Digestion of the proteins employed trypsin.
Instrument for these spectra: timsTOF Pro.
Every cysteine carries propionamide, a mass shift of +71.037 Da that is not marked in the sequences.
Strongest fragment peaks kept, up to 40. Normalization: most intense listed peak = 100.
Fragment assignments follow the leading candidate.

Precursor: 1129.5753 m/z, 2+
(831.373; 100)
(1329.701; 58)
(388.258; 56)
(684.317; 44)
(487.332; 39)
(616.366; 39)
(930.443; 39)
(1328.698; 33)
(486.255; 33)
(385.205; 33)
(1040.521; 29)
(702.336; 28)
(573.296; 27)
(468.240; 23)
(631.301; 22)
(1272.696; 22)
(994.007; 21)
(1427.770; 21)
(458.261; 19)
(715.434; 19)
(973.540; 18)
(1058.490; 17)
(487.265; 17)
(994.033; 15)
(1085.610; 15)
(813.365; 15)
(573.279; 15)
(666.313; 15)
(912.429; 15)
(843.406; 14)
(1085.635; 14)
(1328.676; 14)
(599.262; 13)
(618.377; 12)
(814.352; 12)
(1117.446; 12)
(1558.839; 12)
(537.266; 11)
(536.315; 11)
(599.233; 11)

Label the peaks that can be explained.
- y3 +LQK, 388.258
- y4 +V, 487.332
- y5 +E, 616.366
- y6 +V, 715.434
- y9 +LEQ, 1085.610
- y12 +GAD, 1328.698
- y13 +V, 1427.770
- y18++, 994.007
- b4, 385.205
- b5 +T, 486.255
- b6 +S, 573.296
- b7 +E, 702.336
- b8 +E, 831.373
- b9 +V, 930.443
- b11 +GA, 1058.490
- b5-H2O, 468.240
- b7-H2O, 684.317
- b8-H2O, 813.365
- b9-H2O, 912.429
- a5, 458.261

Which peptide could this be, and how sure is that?
EAALTSEEVGADLEQVEVLQK
ID confidence: almost certain

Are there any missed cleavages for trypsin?
Count: 0.

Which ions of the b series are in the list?
b4, b5, b6, b7, b8, b9 and b11.